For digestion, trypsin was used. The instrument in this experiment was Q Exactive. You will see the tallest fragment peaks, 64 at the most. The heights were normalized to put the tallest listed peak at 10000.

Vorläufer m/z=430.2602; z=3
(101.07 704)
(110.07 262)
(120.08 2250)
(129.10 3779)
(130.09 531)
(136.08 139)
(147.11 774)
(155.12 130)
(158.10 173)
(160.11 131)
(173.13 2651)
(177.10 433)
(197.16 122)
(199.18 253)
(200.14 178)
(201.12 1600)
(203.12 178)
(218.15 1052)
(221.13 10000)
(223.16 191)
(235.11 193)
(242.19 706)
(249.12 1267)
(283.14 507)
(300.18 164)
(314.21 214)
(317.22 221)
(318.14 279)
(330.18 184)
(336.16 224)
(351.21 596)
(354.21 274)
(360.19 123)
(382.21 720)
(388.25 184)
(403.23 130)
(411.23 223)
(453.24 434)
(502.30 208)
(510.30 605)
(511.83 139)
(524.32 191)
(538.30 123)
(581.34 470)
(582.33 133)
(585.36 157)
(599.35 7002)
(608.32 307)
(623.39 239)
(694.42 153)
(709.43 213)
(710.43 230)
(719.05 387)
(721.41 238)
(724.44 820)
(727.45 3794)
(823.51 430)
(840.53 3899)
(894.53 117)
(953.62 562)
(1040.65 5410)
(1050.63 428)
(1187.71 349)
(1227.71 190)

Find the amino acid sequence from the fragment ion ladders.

For the precursor at m/z 430.2602 in charge state 3+, the neutral mass is 1287.759 Da.

y ladder, starting at 19.018 for water plus a proton, read from the C-terminus:
y1 147.11: +128.09 = K
y2 218.15: +71.04 = A
y3 317.22: +99.07 = V
y4 388.25: +71.03 = A
y5 502.30: +114.05 = N
y6 599.35: +97.05 = P
y7 727.45: +128.10 = K
y8 840.53: +113.08 = L/I
y9 953.62: +113.09 = L/I
y10 1040.65: +87.03 = S
y11 1187.71: +147.06 = F
Step from the last y ion to MH+: 101.06 = T

Start at 1.007 (a proton) and follow the b series from the N-terminus:
b2 249.12: +248.11 = a mass that would fit F + T
b3 336.16: +87.04 = S

Assigned peptide TFSIIKPNAVAK, theoretical mass 1287.755 Da. The masses do not tell L from I, so that choice is not read from the ladders.

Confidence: very strong, 99%
Peak labels: imm. F at 120.08; y1-H2O at 129.10; y1-NH3 at 130.09; y1 at 147.11; y2-H2O at 200.14; y2-NH3 at 201.12; y2 at 218.15; a2 at 221.13; int(FS) at 235.11; int(IK) at 242.19; b2 at 249.12; int(PNA) at 283.14; y6++ at 300.18; int(SII) at 314.21; y3 at 317.22; b3-H2O at 318.14; b3 at 336.16; int(PNAV) at 382.21; y4 at 388.25; int(KPNA) at 411.23; int(PNAVA) at 453.24; y5 at 502.30; y10-H2O++ at 511.83; y11-H2O++ at 585.36; y6 at 599.35; y7-NH3 at 710.43; y7 at 727.45; y8-NH3 at 823.51; y8 at 840.53; y9 at 953.62; y10 at 1040.65; y11 at 1187.71